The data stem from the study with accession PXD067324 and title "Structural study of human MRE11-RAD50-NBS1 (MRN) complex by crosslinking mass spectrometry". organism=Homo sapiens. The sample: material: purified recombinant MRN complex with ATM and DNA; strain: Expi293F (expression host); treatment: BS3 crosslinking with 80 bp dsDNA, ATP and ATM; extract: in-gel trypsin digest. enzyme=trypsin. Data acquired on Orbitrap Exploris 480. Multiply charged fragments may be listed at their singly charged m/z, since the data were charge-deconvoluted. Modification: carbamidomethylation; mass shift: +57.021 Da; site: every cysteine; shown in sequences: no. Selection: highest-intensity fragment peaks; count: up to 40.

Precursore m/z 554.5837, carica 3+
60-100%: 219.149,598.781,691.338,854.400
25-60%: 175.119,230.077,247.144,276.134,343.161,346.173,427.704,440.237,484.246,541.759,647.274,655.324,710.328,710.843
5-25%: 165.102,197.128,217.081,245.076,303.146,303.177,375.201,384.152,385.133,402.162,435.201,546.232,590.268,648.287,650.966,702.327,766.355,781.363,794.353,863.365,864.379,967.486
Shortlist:
#1 YRPN(+0.98)DFSAFQCQK - highly likely
Elemental formula: C73H104N20O23S
Theoretical neutral mass: 1660.7304 Da
Mass error: -0.7 ppm
Cleavages seen: 5 of 12
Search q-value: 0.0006
Taxon: Homo sapiens
Neutral mass: 1660.729 Da
Annotation: 647.274 b(5), 710.328 y(5), 435.201 y(3), 781.363 y(6), 546.232 y(4)-NH3, 766.355 a(6), 794.353 b(6), 863.365 b(7)-H2O, 303.146 b(2)-NH3